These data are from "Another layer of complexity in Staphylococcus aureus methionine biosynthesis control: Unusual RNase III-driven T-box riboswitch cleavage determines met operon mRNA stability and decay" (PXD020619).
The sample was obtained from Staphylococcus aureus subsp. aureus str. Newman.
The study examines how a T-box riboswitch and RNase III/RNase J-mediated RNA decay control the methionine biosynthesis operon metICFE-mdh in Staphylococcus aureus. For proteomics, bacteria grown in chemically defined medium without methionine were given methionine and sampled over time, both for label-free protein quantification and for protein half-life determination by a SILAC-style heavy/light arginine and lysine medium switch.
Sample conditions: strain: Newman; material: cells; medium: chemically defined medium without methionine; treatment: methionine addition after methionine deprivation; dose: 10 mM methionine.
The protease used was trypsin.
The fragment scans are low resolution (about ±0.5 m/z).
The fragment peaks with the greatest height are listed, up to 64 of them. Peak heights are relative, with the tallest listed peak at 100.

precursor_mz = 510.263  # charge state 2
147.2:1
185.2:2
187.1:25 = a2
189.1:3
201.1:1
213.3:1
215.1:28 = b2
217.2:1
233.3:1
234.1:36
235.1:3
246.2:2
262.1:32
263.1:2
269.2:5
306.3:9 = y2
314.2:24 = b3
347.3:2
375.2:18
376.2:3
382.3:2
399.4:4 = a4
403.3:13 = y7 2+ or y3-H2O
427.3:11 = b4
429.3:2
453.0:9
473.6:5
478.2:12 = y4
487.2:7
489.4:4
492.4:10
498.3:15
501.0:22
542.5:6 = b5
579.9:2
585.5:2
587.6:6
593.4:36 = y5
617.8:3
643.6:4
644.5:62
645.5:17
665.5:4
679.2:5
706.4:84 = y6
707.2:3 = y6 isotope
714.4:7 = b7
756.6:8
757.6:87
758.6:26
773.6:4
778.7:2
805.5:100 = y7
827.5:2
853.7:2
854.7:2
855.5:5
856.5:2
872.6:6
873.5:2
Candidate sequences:
1. TLVIDGDMR, probability 0.99
Modified residues: none; Formula: C42H74N12O15S; Intensity explained: 45%; Cleavages seen: 5 of 8; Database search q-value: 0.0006; Protein: non-specific protein-tyrosine kinase (capB, A0A0H3K5M2); Residues: 76-84; Residues the ladder does not order: T1-L2, G6-D7, M8-R9